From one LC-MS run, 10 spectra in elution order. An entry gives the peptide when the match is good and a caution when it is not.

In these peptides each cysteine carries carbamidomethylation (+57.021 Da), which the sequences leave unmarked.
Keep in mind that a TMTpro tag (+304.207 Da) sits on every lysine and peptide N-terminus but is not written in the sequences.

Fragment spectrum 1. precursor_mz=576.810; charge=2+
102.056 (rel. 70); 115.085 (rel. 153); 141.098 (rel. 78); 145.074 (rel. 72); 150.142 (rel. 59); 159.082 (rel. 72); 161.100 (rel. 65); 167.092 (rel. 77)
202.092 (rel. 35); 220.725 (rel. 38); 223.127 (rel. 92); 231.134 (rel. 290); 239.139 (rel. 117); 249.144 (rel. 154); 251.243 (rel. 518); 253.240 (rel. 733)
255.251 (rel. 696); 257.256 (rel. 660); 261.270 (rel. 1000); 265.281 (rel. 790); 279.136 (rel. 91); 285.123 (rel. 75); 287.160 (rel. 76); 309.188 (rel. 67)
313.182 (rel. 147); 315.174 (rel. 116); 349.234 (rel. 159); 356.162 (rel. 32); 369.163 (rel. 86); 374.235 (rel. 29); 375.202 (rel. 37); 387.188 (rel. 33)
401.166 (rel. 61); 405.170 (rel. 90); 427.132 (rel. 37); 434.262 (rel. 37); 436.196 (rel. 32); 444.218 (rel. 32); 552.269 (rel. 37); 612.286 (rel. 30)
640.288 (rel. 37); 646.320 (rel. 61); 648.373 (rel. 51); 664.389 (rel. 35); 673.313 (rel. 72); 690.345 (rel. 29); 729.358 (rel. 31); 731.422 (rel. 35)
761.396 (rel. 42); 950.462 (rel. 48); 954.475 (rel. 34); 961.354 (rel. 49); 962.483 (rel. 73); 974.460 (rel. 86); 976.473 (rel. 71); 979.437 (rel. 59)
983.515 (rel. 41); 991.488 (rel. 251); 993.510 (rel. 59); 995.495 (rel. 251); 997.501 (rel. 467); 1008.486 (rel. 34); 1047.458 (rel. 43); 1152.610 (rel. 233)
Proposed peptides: none found
Measured neutral mass: 1151.605 Da

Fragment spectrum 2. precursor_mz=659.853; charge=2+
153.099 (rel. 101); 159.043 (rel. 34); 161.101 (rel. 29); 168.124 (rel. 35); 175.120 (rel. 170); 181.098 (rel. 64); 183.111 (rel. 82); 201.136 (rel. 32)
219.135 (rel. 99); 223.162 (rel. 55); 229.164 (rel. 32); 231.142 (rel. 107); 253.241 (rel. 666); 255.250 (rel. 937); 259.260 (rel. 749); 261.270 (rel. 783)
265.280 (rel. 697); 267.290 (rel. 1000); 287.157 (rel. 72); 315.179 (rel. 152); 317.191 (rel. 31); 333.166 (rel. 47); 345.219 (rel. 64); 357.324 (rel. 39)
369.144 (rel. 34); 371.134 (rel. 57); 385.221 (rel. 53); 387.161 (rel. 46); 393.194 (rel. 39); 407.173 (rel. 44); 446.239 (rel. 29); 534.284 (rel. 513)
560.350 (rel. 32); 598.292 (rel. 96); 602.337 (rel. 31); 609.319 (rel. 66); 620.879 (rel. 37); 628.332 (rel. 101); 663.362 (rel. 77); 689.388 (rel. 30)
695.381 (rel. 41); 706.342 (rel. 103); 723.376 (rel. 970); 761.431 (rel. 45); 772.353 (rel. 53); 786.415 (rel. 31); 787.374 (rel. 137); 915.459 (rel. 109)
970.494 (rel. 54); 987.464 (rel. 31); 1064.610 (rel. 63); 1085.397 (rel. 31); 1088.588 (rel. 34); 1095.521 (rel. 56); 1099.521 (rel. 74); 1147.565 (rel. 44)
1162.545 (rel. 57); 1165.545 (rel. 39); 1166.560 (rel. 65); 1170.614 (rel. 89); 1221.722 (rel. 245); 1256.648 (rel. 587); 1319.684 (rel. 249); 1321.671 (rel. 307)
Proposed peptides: not identified
Measured neutral mass: 1317.691 Da

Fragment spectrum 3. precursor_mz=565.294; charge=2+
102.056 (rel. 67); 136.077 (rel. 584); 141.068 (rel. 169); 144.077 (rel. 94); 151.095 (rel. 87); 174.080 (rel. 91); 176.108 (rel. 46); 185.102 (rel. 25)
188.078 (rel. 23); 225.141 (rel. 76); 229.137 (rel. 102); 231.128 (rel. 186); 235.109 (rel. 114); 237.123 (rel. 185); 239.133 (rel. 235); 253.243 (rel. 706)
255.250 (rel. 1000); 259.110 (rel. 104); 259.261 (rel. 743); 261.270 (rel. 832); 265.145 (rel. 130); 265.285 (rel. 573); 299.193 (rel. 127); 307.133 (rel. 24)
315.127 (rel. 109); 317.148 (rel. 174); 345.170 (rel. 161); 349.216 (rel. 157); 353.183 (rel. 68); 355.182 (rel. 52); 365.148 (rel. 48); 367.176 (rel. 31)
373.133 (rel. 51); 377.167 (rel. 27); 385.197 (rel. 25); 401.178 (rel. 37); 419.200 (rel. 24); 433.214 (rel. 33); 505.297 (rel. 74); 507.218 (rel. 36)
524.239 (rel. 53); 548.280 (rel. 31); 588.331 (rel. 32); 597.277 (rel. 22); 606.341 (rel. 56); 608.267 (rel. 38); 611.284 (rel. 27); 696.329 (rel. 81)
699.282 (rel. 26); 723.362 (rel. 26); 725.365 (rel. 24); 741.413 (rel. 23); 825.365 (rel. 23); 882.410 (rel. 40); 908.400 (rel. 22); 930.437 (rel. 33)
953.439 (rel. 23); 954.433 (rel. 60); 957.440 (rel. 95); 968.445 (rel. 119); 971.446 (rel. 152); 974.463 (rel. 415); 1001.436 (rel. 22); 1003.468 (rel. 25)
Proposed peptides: unknown
Measured neutral mass: 1128.573 Da

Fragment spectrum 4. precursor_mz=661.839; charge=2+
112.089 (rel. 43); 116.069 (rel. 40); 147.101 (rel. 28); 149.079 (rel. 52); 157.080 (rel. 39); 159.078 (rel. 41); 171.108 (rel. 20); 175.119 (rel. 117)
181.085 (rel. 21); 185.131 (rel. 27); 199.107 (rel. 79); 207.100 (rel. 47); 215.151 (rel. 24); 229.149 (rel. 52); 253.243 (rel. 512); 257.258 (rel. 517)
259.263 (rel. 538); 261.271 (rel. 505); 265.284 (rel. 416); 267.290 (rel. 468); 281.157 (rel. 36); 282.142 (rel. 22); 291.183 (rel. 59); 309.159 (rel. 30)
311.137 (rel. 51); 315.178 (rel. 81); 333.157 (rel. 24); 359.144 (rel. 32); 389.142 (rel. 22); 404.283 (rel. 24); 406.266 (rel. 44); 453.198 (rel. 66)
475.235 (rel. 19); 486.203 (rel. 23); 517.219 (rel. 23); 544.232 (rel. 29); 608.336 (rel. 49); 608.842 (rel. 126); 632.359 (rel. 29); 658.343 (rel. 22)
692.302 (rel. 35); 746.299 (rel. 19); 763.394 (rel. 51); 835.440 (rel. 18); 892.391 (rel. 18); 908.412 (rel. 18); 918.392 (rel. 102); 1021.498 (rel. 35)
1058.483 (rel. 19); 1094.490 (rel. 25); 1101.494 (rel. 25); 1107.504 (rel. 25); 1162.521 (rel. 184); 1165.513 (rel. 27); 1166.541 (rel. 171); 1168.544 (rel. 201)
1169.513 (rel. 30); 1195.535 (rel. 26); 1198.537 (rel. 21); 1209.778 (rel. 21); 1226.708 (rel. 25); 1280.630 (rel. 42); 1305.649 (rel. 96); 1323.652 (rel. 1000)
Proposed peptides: no confident match
Measured neutral mass: 1321.663 Da

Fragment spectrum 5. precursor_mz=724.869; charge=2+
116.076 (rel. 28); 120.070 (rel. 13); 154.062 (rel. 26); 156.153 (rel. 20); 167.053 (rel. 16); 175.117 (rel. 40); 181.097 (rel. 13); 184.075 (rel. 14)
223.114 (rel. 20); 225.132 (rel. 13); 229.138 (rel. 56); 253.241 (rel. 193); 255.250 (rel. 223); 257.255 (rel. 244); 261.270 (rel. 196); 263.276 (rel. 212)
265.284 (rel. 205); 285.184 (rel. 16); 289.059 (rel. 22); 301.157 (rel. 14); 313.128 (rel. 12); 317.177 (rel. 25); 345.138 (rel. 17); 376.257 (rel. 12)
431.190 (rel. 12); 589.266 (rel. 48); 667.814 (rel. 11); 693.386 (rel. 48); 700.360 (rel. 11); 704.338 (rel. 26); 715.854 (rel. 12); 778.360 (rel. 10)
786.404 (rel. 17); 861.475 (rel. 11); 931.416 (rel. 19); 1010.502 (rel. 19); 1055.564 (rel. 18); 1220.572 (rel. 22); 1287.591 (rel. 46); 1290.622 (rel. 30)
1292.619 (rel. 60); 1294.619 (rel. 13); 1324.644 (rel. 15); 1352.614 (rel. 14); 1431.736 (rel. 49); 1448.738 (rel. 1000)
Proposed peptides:
1. AAAGLGDGGGGGER, low
Measured neutral mass: 1447.723 Da
Assignments:
116.076 (rel. 28) unassigned; 120.070 (rel. 13) unassigned; 154.062 (rel. 26) unassigned; 156.153 (rel. 20) unassigned; 167.053 (rel. 16) unassigned; 175.117 (rel. 40) y1; 181.097 (rel. 13) unassigned; 184.075 (rel. 14) unassigned
223.114 (rel. 20) unassigned; 225.132 (rel. 13) unassigned; 229.138 (rel. 56) unassigned; 253.241 (rel. 193) unassigned; 255.250 (rel. 223) unassigned; 257.255 (rel. 244) unassigned; 261.270 (rel. 196) unassigned; 263.276 (rel. 212) unassigned
265.284 (rel. 205) unassigned; 285.184 (rel. 16) unassigned; 289.059 (rel. 22) unassigned; 301.157 (rel. 14) unassigned; 313.128 (rel. 12) unassigned; 317.177 (rel. 25) unassigned; 345.138 (rel. 17) unassigned; 376.257 (rel. 12) b1
431.190 (rel. 12) unassigned; 589.266 (rel. 48) y7; 667.814 (rel. 11) unassigned; 693.386 (rel. 48) unassigned; 700.360 (rel. 11) unassigned; 704.338 (rel. 26) unassigned; 715.854 (rel. 12) unassigned; 778.360 (rel. 10) unassigned
786.404 (rel. 17) unassigned; 861.475 (rel. 11) unassigned; 931.416 (rel. 19) y11; 1010.502 (rel. 19) unassigned; 1055.564 (rel. 18) unassigned; 1220.572 (rel. 22) unassigned; 1287.591 (rel. 46) unassigned; 1290.622 (rel. 30) unassigned
1292.619 (rel. 60) unassigned; 1294.619 (rel. 13) unassigned; 1324.644 (rel. 15) unassigned; 1352.614 (rel. 14) unassigned; 1431.736 (rel. 49) unassigned; 1448.738 (rel. 1000) p

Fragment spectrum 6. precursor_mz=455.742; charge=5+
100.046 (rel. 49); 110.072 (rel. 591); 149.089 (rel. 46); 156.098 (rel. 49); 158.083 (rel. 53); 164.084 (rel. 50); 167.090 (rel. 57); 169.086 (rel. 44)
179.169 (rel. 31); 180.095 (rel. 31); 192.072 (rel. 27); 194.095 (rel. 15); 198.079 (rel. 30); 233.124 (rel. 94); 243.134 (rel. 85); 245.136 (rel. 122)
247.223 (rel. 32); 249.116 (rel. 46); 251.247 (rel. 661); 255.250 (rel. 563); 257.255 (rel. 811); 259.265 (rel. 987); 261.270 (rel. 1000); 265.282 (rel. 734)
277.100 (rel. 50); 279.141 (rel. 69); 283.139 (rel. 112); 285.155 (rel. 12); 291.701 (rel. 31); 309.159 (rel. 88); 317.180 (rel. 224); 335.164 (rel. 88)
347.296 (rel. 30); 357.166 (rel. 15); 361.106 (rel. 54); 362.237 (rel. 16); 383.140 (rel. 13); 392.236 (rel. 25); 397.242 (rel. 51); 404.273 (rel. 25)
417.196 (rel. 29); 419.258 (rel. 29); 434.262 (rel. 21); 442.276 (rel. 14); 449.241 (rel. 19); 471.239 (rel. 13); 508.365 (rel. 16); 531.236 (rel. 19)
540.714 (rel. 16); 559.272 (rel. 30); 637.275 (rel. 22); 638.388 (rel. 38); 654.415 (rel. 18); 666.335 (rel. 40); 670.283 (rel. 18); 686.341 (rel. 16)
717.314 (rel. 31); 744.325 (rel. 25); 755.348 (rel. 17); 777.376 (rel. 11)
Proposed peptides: not identified
Measured neutral mass: 2273.674 Da

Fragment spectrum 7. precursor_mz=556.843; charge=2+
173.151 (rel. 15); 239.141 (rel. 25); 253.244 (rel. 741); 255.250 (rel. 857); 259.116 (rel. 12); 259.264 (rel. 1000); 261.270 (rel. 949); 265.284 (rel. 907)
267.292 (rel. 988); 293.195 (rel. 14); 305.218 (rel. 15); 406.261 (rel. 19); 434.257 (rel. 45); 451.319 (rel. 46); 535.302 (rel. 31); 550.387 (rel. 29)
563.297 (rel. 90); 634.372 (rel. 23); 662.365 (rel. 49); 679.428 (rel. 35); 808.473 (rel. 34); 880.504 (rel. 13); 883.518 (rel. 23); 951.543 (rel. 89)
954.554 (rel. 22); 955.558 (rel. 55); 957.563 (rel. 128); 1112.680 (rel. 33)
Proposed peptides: no confident match
Measured neutral mass: 1111.671 Da

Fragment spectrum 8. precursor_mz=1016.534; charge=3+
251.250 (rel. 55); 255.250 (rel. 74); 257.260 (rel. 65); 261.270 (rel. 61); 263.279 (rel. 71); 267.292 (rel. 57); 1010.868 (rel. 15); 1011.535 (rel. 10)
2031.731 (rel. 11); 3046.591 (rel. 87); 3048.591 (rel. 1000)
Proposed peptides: no confident match
Measured neutral mass: 3046.580 Da

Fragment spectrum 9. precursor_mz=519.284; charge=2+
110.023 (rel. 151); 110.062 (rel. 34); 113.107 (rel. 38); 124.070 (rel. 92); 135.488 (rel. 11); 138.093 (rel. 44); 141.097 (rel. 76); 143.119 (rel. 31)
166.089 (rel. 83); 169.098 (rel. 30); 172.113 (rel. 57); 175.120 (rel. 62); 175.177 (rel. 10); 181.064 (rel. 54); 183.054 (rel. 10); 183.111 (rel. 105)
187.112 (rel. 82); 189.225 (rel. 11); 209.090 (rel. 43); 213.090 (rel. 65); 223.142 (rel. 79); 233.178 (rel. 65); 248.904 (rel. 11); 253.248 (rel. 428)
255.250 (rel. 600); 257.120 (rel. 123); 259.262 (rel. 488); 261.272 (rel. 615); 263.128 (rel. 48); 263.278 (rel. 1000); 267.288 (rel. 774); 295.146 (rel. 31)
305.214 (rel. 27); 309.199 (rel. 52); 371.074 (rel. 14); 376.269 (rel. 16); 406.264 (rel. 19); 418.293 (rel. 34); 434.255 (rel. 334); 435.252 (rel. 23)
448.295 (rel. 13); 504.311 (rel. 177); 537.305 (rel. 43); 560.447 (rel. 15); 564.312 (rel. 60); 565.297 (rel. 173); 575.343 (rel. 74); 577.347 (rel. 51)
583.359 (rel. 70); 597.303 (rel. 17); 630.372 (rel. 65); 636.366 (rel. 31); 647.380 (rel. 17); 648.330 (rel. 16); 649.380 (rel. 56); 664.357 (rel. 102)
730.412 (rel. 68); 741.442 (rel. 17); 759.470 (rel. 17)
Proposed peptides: none found
Measured neutral mass: 1036.553 Da

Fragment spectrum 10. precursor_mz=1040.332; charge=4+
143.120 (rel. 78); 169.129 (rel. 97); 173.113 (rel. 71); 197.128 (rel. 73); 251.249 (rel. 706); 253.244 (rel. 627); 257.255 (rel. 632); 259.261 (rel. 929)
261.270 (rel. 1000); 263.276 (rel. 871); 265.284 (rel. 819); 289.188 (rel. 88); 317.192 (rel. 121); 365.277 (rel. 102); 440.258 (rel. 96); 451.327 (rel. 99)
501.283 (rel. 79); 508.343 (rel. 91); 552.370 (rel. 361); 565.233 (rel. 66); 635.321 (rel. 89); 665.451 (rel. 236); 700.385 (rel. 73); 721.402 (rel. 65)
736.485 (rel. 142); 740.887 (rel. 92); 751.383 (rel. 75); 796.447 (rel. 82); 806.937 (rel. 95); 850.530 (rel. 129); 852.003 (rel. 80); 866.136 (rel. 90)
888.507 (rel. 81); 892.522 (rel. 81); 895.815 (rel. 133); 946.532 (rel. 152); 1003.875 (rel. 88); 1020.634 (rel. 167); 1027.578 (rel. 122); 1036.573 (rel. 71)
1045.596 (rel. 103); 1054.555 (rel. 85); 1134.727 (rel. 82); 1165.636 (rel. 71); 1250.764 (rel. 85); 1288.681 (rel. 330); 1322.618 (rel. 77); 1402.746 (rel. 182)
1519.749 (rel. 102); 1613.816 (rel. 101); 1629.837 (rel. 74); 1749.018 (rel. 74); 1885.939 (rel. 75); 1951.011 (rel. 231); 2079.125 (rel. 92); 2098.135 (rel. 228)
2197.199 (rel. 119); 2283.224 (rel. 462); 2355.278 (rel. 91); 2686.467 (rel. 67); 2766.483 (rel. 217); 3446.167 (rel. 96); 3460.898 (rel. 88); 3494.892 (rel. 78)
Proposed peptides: not identified
Measured neutral mass: 4157.299 Da

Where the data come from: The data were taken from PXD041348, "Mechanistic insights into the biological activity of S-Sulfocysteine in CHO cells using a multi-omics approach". The sample under study is from Cricetulus griseus. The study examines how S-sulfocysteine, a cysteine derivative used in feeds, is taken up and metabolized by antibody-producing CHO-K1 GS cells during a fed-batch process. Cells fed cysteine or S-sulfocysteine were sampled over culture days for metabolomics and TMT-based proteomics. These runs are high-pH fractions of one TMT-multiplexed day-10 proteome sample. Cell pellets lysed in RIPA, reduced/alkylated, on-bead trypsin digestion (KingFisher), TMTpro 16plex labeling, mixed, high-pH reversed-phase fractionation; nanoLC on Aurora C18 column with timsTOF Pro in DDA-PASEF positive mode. Conditions of this sample: run type: fraction series; strain: CHO-K1 GS; material: cells; extract: tryptic peptides, high pH reversed-phase fraction; fraction: fraction 1. Digestion: trypsin. The mass spectrometer used for acquisition was timsTOF Pro.